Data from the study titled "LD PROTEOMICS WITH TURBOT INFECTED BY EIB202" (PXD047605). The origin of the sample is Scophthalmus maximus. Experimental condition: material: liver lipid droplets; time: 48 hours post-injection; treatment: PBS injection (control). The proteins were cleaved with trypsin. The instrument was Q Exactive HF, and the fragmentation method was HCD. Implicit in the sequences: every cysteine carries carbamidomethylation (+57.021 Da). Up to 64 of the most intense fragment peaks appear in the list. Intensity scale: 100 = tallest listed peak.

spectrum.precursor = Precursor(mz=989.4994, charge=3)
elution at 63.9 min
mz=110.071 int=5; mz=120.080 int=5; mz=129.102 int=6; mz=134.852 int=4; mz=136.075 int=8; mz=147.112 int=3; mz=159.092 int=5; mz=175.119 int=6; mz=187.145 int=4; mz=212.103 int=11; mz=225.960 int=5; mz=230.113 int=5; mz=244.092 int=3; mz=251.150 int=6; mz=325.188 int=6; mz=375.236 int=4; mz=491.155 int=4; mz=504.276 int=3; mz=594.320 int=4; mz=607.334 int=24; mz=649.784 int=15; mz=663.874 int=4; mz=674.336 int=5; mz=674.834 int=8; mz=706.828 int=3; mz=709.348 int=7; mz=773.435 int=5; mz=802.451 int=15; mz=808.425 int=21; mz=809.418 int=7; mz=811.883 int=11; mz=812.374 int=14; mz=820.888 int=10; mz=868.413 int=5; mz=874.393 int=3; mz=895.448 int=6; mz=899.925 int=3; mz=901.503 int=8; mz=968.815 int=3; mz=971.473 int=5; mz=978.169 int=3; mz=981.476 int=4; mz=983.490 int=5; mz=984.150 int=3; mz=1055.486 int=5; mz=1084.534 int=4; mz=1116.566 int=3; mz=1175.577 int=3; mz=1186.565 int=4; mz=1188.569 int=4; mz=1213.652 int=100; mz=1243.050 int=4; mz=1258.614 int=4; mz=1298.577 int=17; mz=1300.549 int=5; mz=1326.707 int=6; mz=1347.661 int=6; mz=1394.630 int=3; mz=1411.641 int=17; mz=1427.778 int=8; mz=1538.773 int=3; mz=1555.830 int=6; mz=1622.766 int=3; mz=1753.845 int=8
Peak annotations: y1 at 175.119 | y3 at 375.236 | y4 at 504.276 | y7 at 802.451 | y8 at 901.503 | y11 at 1213.652 | y11^2+ at 607.334 | y12^2+ at 663.874 | y13 at 1427.778 | y14 at 1555.830 | b2 at 251.150 | b5 at 594.320 | b6 at 709.348 | b7 at 808.425 | b8 at 895.448 | b9 at 1055.486 | b11 at 1298.577 | b11^2+ at 649.784 | b12 at 1411.641 | b14^2+ at 820.888 | b15 at 1753.845 | b21^2+ at 1175.577 | b12-17 at 1394.630 | b14-18 at 1622.766 | b14-18^2+ at 811.883 | b14-17^2+ at 812.374 | b15-18^2+ at 868.413 | prec-18^3+ at 983.490 | int(QT-18) at 212.103 | int(QT) at 230.113 | int(NE) at 244.092 | int(SCNE) at 491.155 | imm(H) at 110.071
Matches:
* HLTELDVSCNEIQTLPSQVGQLESLR | 99%
Chemical formula: C125H208N36O45S
Precursor mass error: -1.7 ppm
Bond coverage: 17 of 25
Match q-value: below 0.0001
Order taken from the database: H1-L2, T3-L5, N10-E11, P16-Q18, G20-Q21, S24-L25